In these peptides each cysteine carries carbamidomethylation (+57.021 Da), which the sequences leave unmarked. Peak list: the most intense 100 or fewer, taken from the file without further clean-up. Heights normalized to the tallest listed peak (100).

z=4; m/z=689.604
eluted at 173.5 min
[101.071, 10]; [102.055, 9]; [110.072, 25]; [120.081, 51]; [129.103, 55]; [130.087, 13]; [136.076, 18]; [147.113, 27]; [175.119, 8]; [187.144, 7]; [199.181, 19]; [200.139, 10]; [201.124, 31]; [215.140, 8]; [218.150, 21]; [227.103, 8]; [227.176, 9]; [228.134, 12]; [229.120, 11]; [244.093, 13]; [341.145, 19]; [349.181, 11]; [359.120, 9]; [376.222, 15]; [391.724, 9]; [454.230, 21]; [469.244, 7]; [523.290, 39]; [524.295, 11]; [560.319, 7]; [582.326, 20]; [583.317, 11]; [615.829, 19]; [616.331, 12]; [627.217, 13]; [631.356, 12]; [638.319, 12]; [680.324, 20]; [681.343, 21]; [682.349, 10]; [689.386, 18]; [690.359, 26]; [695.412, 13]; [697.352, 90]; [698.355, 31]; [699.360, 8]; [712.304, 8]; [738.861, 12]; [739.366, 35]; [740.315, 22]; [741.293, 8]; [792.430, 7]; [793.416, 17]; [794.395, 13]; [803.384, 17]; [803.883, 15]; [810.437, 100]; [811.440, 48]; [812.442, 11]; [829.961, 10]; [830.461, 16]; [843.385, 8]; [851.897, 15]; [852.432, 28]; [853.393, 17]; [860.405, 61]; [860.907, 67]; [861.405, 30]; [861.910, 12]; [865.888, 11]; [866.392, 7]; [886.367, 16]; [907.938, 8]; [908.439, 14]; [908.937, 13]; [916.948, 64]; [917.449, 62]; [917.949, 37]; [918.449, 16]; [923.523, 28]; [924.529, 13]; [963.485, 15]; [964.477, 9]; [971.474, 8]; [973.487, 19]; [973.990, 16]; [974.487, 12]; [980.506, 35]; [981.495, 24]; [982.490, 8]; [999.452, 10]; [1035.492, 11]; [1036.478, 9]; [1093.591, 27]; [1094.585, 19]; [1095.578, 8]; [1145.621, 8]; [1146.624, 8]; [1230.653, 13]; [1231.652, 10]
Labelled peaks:
147.113	y1 +K
218.150	y2 +A
376.222	y4 +GT
523.290	y5 +F
638.319	y6 +D
739.366	y7 +T
980.506	y9 +QI
1093.591	y10 +I
1230.653	y11 +H
615.829	y11^2+
681.343	y12^2+ +M
738.861	y13^2+ +D
803.384	y14^2+ +E
860.405	y15^2+ +N
916.948	y16^2+ +L
973.487	y17^2+ +L
229.120	b2 +DL
583.317	b5 +KPE
697.352	b6 +N
349.181	b6^2+
810.437	b7 +I
923.523	b8 +L
129.103	y1-H2O
130.087	y1-NH3
200.139	y2-H2O
963.485	y9-NH3
851.897	y15-NH3^2+
907.938	y16-H2O^2+
908.439	y16-NH3^2+
964.477	y17-H2O^2+
680.324	b6-NH3
792.430	b7-H2O
793.416	b7-NH3
201.124	a2
187.144	IT-CO internal
199.181	IL-CO internal
215.140	IT internal
227.103	PE internal
227.176	IL internal
228.134	NI internal
244.093	EN internal
341.145	PEN internal
359.120	NED internal
454.230	PENI internal
469.244	KPEN internal
101.071	imm(Q)
102.055	imm(E)
110.072	imm(H)
120.081	imm(F)
524.295	y5 isotope
616.331	y11^2+ isotope
698.355	b6 isotope
699.360	b6 2nd isotope
803.883	y14^2+ isotope
811.440	b7 isotope
812.442	b7 2nd isotope
860.907	y15^2+ isotope
861.405	y15^2+ 2nd isotope
861.910	y15^2+ 3rd isotope
908.937	y16-NH3^2+ isotope
917.449	y16^2+ isotope
917.949	y16^2+ 2nd isotope
918.449	y16^2+ 3rd isotope
924.529	b8 isotope
973.990	y17^2+ isotope
974.487	y17^2+ 2nd isotope
1094.585	y10 isotope
1231.652	y11 isotope
Putative peptide: DLKPENILLNEDMHIQITDFGTAK
Assignment confidence: high
Other candidates: -
Mods: none; Elemental formula: C121H195N31O40S; Intensity explained: 79%; Backbone bonds with an ion: 18 of 23; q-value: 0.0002

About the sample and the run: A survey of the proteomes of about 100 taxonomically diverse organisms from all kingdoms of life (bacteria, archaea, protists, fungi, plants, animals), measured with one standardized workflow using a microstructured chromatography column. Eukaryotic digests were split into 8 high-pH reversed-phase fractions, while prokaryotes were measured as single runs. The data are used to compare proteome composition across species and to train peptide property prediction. Conditions of this sample: organism: Gallus gallus; fraction: high-pH fraction 7. Peptides were produced with trypsin as the protease. Acquisition details: instrument Q Exactive, fragmentation HCD.